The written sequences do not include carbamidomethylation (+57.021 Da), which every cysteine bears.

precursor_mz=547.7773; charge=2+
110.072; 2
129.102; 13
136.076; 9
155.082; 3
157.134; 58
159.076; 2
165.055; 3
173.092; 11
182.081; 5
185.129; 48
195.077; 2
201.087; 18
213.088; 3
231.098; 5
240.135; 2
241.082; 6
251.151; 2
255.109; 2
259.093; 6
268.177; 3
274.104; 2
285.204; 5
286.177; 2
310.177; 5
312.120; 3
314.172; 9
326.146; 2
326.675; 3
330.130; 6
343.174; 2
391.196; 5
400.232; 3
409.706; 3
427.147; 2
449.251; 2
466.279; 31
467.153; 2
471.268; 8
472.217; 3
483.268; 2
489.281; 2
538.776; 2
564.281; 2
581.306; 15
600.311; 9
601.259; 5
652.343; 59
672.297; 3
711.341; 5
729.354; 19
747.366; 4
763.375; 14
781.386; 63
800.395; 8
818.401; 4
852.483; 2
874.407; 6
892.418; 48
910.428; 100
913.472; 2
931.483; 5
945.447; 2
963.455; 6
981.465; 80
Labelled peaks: 136.076: imm. Y, 157.134: a2, 173.092: int(AE-28), 182.081: y1, 185.129: b2, 201.087: int(AE), 231.098: int(EE-28), 241.082: int(EE-18), 259.093: int(EE), 285.204: int(RK), 286.177: a3, 310.177: y2, 312.120: int(AEE-18), 314.172: b3, 326.675: y5^2, 330.130: int(AEE), 343.174: int(ADR), 391.196: y6^2, 400.232: int(DRK), 449.251: y3-17, 466.279: y3, 471.268: int(ADRK), 472.217: int(EADR), 538.776: prec-18^2, 564.281: y4-17, 581.306: y4, 652.343: y5, 763.375: y6-18, 781.386: y6, 892.418: y7-18, 910.428: y7, 913.472: b8, 963.455: y8-18, 981.465: y8
Plausible peptides:
1. LAEEADRKY - secure, 99%
Modified residues: none
Calculated mass: 1093.5404 Da
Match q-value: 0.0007
Protein match: Tropomyosin isoforms a/b/d/f (lev-11, Q22866)
Residues: 154-162
Taxon: Caenorhabditis elegans

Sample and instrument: The analysed material came from Caenorhabditis elegans. Recorded for this sample: strain: syp-4::ha(ie29); gfp::cosa-1(meIs8); genotype: HA-tagged SYP-4, GFP-tagged COSA-1; material: meiotic nuclei from germline; time: young adult (48 hours after L1); medium: peptone-enriched nematode growth medium with E. coli OP50; treatment: bait: anti-HA antibody (SYP-4::HA); extract: anti-HA immunoprecipitation, in-gel digestion. The protease used was chymotrypsin.